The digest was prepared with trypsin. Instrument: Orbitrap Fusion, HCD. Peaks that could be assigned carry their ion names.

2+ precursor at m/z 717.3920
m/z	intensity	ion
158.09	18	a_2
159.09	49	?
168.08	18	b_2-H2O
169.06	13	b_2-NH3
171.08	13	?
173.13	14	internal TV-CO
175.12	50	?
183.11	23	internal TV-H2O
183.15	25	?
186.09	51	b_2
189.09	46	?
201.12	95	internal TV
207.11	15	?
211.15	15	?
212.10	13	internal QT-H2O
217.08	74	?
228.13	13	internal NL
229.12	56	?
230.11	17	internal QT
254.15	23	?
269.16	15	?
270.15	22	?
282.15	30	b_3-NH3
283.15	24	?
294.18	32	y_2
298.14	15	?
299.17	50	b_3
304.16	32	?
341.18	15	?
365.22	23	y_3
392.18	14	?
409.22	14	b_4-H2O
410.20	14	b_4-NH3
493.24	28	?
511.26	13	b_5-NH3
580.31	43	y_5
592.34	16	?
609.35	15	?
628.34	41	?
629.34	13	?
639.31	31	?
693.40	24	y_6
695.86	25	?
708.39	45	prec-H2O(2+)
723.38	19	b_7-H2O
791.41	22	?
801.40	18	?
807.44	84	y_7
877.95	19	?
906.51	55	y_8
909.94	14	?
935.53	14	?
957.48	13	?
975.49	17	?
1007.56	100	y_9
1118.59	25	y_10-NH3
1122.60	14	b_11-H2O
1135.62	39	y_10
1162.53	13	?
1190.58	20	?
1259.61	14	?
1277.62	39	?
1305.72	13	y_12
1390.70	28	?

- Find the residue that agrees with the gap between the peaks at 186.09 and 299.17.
  The gap amounts to 113.08; the matching residue is leucine or isoleucine (L/I) at residue mass 113.08.

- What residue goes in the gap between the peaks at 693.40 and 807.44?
  A residue mass of 114.04, that of asparagine (N), matches the observed gap of 114.04.

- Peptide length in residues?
  Its length is 13 residues.

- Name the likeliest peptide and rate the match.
  QGLQTVNLSQAFK
Chance of being right: 99%

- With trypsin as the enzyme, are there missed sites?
  Missed cleavages: none.